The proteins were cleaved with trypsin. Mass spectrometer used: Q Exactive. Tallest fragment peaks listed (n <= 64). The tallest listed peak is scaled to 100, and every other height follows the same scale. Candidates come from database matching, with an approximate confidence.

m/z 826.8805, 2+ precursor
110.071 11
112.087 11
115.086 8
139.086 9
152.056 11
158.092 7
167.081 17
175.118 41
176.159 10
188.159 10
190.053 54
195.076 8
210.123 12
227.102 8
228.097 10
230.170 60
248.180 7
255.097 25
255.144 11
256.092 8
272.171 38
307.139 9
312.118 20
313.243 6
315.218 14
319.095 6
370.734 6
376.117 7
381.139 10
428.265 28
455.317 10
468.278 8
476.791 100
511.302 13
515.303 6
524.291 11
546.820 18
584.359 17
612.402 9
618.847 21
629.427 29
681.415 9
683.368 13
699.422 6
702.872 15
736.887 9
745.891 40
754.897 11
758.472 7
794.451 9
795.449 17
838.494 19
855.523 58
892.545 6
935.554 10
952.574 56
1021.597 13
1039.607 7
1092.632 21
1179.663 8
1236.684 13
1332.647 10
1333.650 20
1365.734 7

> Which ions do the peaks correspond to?
y6(2+) 476.79; cleaved tag 230.17; y5 855.52; y6 952.57; b1 190.05; y1 175.12; y2 272.17; y3 629.43; b2-64 255.10; y8-98 1092.63; y10-98(2+) 618.85; b3-64 312.12; y5-17 838.49; y8-98(2+) 546.82; PEK[TMT6plex] internal 584.36; y7-98(2+) 511.30; y11-98(2+) 683.37; y7-98 1021.60; y10-98 1236.68; y2-17 255.14; imm R-17 112.09; y6-17 935.55; K[TMT6plex]P internal 455.32; PPEK[TMT6plex] internal 681.42; y3-17 612.40; PE internal 227.10; y9-98 1179.66; y6-17(2+) 468.28; y11-98 1365.73; y1-17 158.09; y4 758.47; b3 376.12; b2 319.10

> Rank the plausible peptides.
[Acetyl]-M[Oxidation]EGSAS[Phospho]PPEK[TMT6plex]PR 0.99

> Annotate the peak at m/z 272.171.
At m/z 272.171 the ion is y2, which denotes the last 2 residues (PR), charge 1+.

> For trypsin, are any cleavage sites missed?
Missed cleavages: none.

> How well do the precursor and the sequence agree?
Computed m/z 826.8813, giving -0.9 ppm error.